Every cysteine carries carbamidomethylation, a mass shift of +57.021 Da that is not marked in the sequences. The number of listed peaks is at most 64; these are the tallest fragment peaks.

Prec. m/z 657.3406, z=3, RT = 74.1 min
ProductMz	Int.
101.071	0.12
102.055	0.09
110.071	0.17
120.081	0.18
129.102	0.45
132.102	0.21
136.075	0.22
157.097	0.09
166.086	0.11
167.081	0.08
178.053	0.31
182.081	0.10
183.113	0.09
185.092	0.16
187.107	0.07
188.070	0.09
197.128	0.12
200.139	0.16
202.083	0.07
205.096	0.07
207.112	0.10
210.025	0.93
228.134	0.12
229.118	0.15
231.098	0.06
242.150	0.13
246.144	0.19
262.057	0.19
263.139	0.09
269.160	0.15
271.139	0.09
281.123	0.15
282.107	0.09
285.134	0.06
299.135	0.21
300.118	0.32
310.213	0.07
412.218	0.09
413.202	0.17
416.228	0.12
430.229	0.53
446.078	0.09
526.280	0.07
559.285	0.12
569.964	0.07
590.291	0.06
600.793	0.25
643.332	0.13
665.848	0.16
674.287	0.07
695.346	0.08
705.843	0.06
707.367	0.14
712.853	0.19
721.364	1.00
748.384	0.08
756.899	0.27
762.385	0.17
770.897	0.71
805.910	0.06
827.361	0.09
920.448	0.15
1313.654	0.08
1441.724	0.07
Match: VGNKCDLREQIQVPSNL (firm)
Modified residues: only the fixed ones; Molecular formula: C82H140N26O28S; Calculated mass: 1969.0051 Da; Share of listed intensity explained: 52%; Cleavages seen: 9 of 16; Protein match: Ras-related protein Rab-33A (RAB33A, Q14088); Protein positions: 149-165; Measured neutral mass: 1969.000 Da; Order not fixed by the main ion series: V1-G2, K4-D6, L7-Q10, P14-S15
Labelled peaks:
ion	m/z
b12²⁺	721.364
b13²⁺	770.897
y4	430.229
a2	129.102
b10²⁺	600.793
internal PSN	299.135
y1	132.102
b12-NH3²⁺	712.853
y2	246.144
y4-NH3	413.202
b13-NH3²⁺	762.385
internal PS	185.092
y2-NH3	229.118
internal PSN-H2O	281.123
internal QI	242.150
internal VP	197.128
imm(Q)	101.071
y2-H2O	228.134
imm(E)	102.055
b2	157.097
y4-H2O	412.218
b3	271.139
internal PS-H2O	167.081
b11	1313.654
b6	674.287
b12	1441.724
internal SN	202.083

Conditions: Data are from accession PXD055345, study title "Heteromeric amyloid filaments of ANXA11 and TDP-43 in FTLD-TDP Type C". Sample organism: Homo sapiens. Sample details: material: prefrontal cortex, sarkosyl-insoluble filament extract; clinical group: FTLD-TDP type C; extract: sarkosyl-insoluble, chymotrypsin digest; fraction: 4. Digestion of the proteins employed chymotrypsin. How were the spectra acquired? On Q Exactive Plus, using HCD.